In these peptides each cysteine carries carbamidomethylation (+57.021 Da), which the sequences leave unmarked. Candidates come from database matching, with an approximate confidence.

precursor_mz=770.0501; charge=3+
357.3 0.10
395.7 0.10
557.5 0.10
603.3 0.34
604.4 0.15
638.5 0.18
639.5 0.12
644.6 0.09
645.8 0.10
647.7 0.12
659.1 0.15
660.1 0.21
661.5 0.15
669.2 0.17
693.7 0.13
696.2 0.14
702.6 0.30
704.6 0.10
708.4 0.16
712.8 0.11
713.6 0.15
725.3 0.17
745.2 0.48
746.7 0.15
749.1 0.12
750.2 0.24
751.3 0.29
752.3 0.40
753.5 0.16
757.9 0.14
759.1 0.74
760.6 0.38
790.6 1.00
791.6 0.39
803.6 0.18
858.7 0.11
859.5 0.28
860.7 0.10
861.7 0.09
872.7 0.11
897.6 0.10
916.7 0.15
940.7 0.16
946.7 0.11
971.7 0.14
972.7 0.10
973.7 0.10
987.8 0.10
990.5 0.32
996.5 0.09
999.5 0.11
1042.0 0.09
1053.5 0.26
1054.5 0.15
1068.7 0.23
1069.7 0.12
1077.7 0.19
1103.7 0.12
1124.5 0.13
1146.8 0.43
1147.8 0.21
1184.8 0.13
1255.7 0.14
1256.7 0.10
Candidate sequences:
- LTGAK(+8.01)PAGVICEIMNDDGTMAK(+8.01) [0.99]
Elemental formula: C83[13C]12H162N22[15N]4O33S3; Mass error: +1.8 ppm; Matched intensity: 26%; Bond coverage: 12 of 21; From protein: Riboflavin biosynthesis protein RibBA (ribBA, Q99TA0); Protein positions: 152-173; Protein's organism: Staphylococcus aureus; Residues whose order the peaks leave open: L1-A7, C11-E12, G18-T19
Fragment matches: y3 = 357.3; b12^2+ = 603.3; b7 = 647.7; b13^2+ = 660.1; b8 = 704.6; b14^2+ = 725.3; y7 = 745.2; b9 = 803.6; y8 = 859.5; y8 isotope = 860.7; b17^2+ = 897.6; b10 = 916.7; y9 = 990.5; b20^2+ = 1042.0; b21-H2O^2+ = 1068.7; b21^2+ = 1077.7; y10 = 1103.7

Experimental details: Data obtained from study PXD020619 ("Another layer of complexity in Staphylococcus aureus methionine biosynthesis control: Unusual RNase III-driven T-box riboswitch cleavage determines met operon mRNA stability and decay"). In terms of species, the sample is from Staphylococcus aureus subsp. aureus str. Newman. Proteins were cut into peptides with trypsin. Note that fragmentation was by CID. Fragment tolerance: 0.5 m/z.